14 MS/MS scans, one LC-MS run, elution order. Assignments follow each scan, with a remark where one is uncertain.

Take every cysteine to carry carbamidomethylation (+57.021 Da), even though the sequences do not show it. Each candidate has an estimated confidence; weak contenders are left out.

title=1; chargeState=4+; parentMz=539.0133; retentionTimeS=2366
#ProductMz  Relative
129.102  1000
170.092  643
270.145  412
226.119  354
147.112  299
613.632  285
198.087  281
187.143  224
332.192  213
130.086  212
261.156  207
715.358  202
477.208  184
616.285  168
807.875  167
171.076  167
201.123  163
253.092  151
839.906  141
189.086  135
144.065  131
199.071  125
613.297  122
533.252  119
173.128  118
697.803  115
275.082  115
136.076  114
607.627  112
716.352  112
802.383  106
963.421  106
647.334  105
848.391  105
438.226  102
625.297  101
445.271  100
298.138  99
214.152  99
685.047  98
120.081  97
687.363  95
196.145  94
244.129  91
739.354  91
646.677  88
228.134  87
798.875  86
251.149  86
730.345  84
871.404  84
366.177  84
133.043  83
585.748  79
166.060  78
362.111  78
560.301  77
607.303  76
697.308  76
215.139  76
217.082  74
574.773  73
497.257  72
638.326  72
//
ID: unidentified

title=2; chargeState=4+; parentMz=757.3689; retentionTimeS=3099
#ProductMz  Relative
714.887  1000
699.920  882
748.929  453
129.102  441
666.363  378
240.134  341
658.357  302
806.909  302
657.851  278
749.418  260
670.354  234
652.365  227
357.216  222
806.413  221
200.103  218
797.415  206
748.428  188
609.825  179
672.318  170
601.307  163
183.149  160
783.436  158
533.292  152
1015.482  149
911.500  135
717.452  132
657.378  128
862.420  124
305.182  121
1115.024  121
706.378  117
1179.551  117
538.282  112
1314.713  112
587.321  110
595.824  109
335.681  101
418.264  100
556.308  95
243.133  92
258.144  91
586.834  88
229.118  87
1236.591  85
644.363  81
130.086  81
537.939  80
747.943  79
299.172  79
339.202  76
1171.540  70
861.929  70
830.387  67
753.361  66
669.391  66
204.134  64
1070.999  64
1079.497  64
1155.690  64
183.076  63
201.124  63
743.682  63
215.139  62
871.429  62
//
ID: EKVAQLEAQCQ(deam)EPCKDTVQIHDITGK, probability 55% or EKVAQLEAQ(deam)CQEPCKDTVQIHDITGK, probability 15% or EKVAQLEAQCQEPCKDTVQ(deam)IHDITGK, probability 10%
Fragment ions (best match): y1-18 (129.10), y1-17 (130.09), y4-17^2 (201.12), y2 (204.13), b2-18 (240.13), b2 (258.14), VAQ internal (299.17), y3 (305.18), y6^2 (335.68), b3-18 (339.20), b3 (357.22), y4 (418.26), y5 (533.29), y14^3 (537.94), b5 (556.31), b6-17 (652.37), b6 (669.39), y6 (670.35), y19^3 (743.68), y7 (783.44), y14-18^2 (797.42), y14^2 (806.41), y14^2 M+1 (806.91), y15-18^2 (861.93), y15-17^2 (862.42), y8 (911.50), y17^2 (1015.48), y18-17^2 (1071.00), y18^2 (1079.50), y19^2 (1115.02), y20^2 (1179.55)

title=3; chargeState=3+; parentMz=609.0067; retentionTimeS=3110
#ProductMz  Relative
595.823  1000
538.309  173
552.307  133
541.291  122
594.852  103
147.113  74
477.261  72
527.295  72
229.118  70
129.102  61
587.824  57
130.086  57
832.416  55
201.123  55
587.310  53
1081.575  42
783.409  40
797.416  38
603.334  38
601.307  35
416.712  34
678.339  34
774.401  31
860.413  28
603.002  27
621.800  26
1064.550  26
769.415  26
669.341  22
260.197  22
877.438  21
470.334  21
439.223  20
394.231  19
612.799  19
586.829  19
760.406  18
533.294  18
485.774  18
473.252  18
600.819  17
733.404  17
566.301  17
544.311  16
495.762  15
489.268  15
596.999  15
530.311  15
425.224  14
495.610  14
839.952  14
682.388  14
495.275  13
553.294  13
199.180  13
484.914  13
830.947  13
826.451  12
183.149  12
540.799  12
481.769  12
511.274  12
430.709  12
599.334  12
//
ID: no confident match

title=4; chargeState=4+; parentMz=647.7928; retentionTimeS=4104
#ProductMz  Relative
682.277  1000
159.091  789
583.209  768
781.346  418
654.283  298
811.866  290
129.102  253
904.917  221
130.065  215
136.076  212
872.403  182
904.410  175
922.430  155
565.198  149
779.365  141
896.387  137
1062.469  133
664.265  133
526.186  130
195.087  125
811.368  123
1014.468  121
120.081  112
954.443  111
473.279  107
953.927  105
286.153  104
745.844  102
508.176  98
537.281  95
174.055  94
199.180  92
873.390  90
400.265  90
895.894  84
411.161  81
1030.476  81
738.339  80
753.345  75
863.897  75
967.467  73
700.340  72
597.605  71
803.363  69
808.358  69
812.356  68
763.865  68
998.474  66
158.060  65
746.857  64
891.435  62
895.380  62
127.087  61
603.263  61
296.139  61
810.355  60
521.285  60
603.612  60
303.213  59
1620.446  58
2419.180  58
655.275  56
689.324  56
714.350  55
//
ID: HGTDDGVVWMNW(diox)KGSWYSM(ox)RK, probability 40% or HGTDDGVVWMNWKGSW(diox)YSM(ox)RK, probability 40%
Fragment ions (best match): y1-18 (129.10), imm(Y) (136.08), imm(W) (159.09), b2 (195.09), VW internal (286.15), b3 (296.14), y2 (303.21), b4 (411.16), y4-64 (473.28), b5-18 (508.18), b5 (526.19), y4 (537.28), b6-18 (565.20), b6 (583.21), y13^3 (603.26), a7 (654.28), b7-18 (664.27), b7 (682.28), y5 (700.34), y11^2 (745.84), y12-64^2 (779.37), b8 (781.35), b14^2 (808.36), y12^2 (811.37), y13-64^2 (872.40), y13-17^2 (895.89), y13^2 (904.41), y13^2 M+1 (904.92), y14^2 (953.93), y8 (1030.48)

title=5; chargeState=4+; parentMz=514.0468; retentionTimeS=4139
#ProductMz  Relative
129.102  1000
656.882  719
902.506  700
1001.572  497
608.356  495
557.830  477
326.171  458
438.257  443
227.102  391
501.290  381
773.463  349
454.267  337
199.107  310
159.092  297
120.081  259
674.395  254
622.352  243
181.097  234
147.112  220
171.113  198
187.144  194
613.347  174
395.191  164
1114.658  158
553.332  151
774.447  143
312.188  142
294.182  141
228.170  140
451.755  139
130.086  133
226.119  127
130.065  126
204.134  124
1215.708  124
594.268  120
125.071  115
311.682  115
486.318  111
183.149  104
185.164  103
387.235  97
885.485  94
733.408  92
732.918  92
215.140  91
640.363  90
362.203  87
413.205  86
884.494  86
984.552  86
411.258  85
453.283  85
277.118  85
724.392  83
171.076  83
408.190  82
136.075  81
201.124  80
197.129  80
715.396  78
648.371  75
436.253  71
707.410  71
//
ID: KVPQ(deam)VSTPTLVEVSRNLGK, probability 95%
Fragment ions: y1-18 (129.10), y1-17 (130.09), y1 (147.11), LG internal (171.11), TP-18 internal (181.10), TL-28 internal (187.14), VP internal (197.13), TP internal (199.11), y2 (204.13), TL internal (215.14), PQ(deam) internal (227.10), b2 (228.17), y5^2 (294.18), b6-18^2 (311.68), VPQ(deam) internal (326.17), b7-18^2 (362.20), y7^2 (387.24), PTLV internal (411.26), PQ(deam)VS internal (413.21), b4-18 (436.25), y12^3 (438.26), y8^2 (451.76), b4 (454.27), y9^2 (501.29), b5 (553.33), y10^2 (557.83), y11^2 (608.36), b6-18 (622.35), b6 (640.36), y12-17^2 (648.37), y12^2 (656.88), y6 (674.40), y13^2 (707.41), b7-17 (724.39), y7 (773.46), y8-18 (884.49), y8-17 (885.49), y8 (902.51), y9-17 (984.55), y9 (1001.57), y10 (1114.66), y11 (1215.71)

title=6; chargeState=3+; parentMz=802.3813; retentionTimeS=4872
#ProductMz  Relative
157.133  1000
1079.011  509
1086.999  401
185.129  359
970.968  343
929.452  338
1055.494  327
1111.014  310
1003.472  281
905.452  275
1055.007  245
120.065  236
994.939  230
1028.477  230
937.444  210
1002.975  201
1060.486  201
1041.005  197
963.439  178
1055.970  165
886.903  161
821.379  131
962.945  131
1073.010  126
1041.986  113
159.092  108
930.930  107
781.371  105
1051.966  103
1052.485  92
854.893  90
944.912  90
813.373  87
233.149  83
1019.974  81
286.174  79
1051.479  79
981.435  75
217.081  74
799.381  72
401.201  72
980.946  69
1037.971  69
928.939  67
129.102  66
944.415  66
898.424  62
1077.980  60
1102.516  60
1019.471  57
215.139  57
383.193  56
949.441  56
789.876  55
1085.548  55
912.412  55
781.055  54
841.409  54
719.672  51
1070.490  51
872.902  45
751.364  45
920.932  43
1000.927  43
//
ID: ALTDMPQMRM(ox)ELERPGGNEIT, probability 35% or ALTDM(ox)PQMRMELERPGGNEIT, probability 30% or ALTDMPQM(ox)RMELERPGGNEIT, probability 15% or ALTDMPQMRMELERP(ox)GGNEIT, probability 5%
Fragment ions (best match): y1 (120.07), a2 (157.13), b2 (185.13), y2-18 (215.14), y2 (233.15), b3 (286.17), b4-18 (383.19), b4 (401.20), y16-64^2 (905.45), y16-17^2 (928.94), y16^2 (937.44), y17-64^2 (970.97), y17^2 (1002.98), y17^2 M+1 (1003.47), y18-64^2 (1028.48), y18-18^2 (1051.48), y18-17^2 (1051.97), y18^2 (1060.49), b19-18^2 (1077.98), y19-64^2 (1079.01), y10 (1085.55), b19^2 (1087.00), y19^2 (1111.01)

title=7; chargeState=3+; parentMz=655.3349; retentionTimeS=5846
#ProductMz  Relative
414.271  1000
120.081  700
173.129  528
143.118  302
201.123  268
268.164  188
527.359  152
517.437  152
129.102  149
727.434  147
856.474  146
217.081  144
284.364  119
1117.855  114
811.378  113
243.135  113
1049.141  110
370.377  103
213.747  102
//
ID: TVIESTGGFSEEAEIPGIK, probability 90%
Fragment ions: imm(F) (120.08), y1-18 (129.10), a2 (173.13), b2 (201.12), ES internal (217.08), IE internal (243.14), IPG internal (268.16), y4 (414.27), y5 (527.36), y7 (727.43), y8 (856.47)

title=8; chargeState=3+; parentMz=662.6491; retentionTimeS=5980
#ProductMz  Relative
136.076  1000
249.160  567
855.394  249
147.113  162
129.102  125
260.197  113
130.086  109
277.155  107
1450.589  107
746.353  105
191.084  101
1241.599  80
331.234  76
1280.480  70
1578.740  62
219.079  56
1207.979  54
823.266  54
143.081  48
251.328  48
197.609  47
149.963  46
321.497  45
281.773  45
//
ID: YLSMSYYFDRDDVALK, probability 90%
Fragment ions: y1-18 (129.10), y1-17 (130.09), imm(Y) (136.08), y1 (147.11), SM-28 internal (191.08), SM internal (219.08), a2 (249.16), y2 (260.20), b2 (277.16), y3 (331.23), y12^2 (746.35), y14^2 (855.39)

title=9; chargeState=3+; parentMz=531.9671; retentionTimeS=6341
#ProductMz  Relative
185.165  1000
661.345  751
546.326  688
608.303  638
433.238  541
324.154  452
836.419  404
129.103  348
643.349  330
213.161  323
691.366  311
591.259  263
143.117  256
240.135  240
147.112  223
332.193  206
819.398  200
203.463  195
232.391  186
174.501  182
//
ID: VLPPELGNLDLTGQK, probability 90%
Fragment ions: y1-18 (129.10), y1 (147.11), a2 (185.17), b2 (213.16), PPE internal (324.15), y3 (332.19), y4 (433.24), y5 (546.33), PPELGN internal (608.30), y6-18 (643.35), y6 (661.35), y13^2 (691.37)

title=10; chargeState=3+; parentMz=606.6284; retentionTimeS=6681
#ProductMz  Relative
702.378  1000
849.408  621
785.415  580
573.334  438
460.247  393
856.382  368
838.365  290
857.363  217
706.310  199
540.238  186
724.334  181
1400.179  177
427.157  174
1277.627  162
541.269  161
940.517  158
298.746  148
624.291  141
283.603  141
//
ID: DSHSLTTNIM(ox)EILRGD, probability 90%
Fragment ions: b4 (427.16), y4 (460.25), b5 (540.24), y5 (573.33), y6 (702.38), b7-18 (724.33), y7-64 (785.42), b8-18 (838.37), y7 (849.41), b8 (856.38)

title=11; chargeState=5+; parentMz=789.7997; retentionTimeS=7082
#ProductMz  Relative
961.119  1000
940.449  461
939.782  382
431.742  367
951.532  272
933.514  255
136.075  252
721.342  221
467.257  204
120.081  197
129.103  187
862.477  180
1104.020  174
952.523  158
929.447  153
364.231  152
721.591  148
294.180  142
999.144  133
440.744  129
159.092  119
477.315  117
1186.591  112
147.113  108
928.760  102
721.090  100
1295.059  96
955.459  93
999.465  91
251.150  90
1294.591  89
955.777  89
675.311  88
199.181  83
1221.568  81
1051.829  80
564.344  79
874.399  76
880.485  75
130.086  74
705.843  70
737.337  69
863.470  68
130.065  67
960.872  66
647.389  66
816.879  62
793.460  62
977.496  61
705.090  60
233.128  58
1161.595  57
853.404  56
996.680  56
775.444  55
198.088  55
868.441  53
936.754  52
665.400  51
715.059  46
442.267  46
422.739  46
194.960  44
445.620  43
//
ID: IHLISTQSAIPYALRVELEDW(diox)NGRTSTADYAM(ox)FK, probability 25%
Fragment ions: imm(F) (120.08), y1-18 (129.10), y1-17 (130.09), imm(Y) (136.08), y1 (147.11), imm(W) (159.09), b2 (251.15), y2 (294.18), b3 (364.23), b8-18^2 (431.74), b8^2 (440.74), b9-18^2 (467.26), b4 (477.32), b5 (564.34), b6-18 (647.39), b6 (665.40), y5 (675.31), b7-18 (775.44), b7 (793.46), b8-18 (862.48), b8-17 (863.47), y22^3 (874.40), b8 (880.49), y23^3 (928.76), b9-18 (933.51), b9 (951.53), y24^3 (961.12)

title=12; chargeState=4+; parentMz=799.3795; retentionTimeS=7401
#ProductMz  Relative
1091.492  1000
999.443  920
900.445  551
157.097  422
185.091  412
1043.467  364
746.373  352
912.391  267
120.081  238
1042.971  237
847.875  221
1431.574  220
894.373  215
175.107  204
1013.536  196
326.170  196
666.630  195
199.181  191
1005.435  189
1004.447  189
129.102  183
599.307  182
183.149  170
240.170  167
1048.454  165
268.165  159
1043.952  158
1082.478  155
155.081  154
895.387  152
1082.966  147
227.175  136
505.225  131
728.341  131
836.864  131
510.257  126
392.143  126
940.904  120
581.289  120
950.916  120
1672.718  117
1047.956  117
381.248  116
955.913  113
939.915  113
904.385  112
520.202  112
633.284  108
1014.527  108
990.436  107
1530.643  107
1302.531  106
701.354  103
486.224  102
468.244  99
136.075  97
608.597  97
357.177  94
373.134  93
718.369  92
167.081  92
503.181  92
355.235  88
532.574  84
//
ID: LLQDEFPGIPSPLDAAVECHRGECQAEGV, probability 99%
Fragment ions: imm(F) (120.08), PG internal (155.08), y2-18 (157.10), PS-18 internal (167.08), y2 (175.11), PS internal (185.09), a2 (199.18), b2 (227.18), PGI internal (268.17), PLD internal (326.17), b3 (355.24), y4-18 (357.18), QDE internal (373.13), DEF internal (392.14), PLDAA internal (468.24), y5-17 (486.22), PSPLD internal (510.26), QDEF internal (520.20), b5-18 (581.29), b5 (599.31), y18^3 (666.63), b6 (746.37), y15^2 (836.86), y16^2 (894.37), b8 (900.45), y17^2 (950.92), y18-18^2 (990.44), y18^2 (999.44), y9 (1005.44), b9 (1013.54), y19^2 (1042.97), y19^2 M+1 (1043.47), y20-18^2 (1082.48), y20-17^2 (1082.97), y20^2 (1091.49), y11 (1302.53), y12 (1431.57), y13 (1530.64), y15 (1672.72)

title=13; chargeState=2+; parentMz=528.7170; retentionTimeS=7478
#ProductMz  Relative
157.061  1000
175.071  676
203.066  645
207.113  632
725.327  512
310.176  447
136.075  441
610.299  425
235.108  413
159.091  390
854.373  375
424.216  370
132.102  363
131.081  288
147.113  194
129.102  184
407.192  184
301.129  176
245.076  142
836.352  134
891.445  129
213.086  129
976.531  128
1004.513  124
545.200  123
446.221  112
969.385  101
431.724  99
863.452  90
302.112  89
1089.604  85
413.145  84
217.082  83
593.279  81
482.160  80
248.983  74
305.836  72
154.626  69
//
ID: SDEDWNYK, probability 99%
Fragment ions: y1-18 (129.10), imm(Y) (136.08), y1 (147.11), imm(W) (159.09), a2 (175.07), b2 (203.07), DE-28 internal (217.08), DE internal (245.08), WN internal (301.13), DW internal (302.11), y2 (310.18), y3-17 (407.19), y3 (424.22), EDWN internal (545.20), y4-17 (593.28), y4 (610.30), y5 (725.33), y6-18 (836.35), y6 (854.37), y7 (969.39)

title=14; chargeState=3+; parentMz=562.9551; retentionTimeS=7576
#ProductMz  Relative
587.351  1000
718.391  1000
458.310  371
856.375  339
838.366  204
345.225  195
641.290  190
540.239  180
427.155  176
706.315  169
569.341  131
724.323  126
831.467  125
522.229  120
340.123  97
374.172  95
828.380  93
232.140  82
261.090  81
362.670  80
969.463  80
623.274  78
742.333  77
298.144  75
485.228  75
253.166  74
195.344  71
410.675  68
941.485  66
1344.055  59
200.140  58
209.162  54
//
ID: unidentified

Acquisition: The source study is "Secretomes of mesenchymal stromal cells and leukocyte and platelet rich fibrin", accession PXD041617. Sample origin: Homo sapiens. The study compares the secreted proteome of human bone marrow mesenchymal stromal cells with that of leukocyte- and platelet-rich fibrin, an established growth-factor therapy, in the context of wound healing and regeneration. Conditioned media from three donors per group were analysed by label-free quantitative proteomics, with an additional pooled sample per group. Conditions of this sample: material: L-PRF conditioned medium; extract: conditioned medium, 3 kDa ultrafiltration. The proteins were cleaved with trypsin. Instrument and fragmentation method: LTQ Orbitrap Elite, HCD.